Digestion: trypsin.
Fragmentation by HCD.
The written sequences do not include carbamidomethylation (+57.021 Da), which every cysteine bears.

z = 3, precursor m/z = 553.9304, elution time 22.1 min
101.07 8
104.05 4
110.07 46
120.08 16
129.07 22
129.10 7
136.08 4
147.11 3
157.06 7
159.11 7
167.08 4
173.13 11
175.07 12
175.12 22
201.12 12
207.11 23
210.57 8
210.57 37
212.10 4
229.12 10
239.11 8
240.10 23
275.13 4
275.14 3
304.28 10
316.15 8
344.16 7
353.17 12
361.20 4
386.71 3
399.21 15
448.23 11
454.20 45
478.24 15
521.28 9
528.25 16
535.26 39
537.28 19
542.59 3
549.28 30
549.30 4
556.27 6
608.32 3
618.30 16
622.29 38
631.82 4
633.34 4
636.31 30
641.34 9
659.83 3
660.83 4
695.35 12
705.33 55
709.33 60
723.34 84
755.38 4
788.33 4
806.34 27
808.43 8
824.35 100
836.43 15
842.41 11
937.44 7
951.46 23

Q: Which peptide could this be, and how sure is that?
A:
* RGYTASSLDSSSSWR	0.99

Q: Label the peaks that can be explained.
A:
* 824.35 = y7
* 723.34 = b7
* 709.33 = y6
* 705.33 = b7-H2O
* 535.26 = y4
* 622.29 = y5
* 549.28 = b5
* 636.31 = b6
* 806.34 = y7-H2O
* 951.46 = b9
* 175.12 = y1
* 618.30 = b6-H2O
* 836.43 = b8
* 478.24 = b4
* 201.12 = int. SL
* 353.17 = b7-H2O++
* 175.07 = int. SS
* 695.35 = a7
* 448.23 = y3
* 173.13 = int. SL-CO
* 229.12 = int. LD
* 521.28 = a5
* 808.43 = a8
* 316.15 = int. SLD
* 937.44 = y8
* 157.06 = int. SS-H2O
* 136.08 = immonium Y
* 361.20 = y2
* 275.14 = b5++
* 608.32 = a6

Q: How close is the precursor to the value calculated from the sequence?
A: Calculation gives m/z 553.9289, hence an error of +2.7 ppm.